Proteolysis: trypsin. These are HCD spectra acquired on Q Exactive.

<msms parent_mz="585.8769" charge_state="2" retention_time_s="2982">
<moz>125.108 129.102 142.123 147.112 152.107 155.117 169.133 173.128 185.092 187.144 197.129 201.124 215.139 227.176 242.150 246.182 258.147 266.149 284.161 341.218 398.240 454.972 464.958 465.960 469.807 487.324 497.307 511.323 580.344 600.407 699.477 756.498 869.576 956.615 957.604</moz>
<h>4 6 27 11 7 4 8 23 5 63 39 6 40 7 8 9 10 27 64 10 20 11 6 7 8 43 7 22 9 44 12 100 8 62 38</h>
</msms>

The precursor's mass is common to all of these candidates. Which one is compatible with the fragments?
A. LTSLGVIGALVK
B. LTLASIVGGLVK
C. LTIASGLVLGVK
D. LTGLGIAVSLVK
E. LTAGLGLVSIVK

(A)
Compare the matched b and y ions: 9 for A, 4 for B, 4 for C, 4 for D and 4 for E.

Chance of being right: 0.99
Assignments: 147.112: y1; 246.182: y2; 487.324: y5; 600.407: y6; 699.477: y7; 756.498: y8; 869.576: y9; 956.615: y10; 215.139: b2; 129.102: y1-H2O; 469.807: y10-H2O++; 197.129: b2-H2O; 284.161: b3-H2O; 187.144: a2; 173.128: internal-SL-CO; 201.124: internal-SL; 242.150: internal-IGA; 258.147: internal-SLG; 341.218: internal-VIGA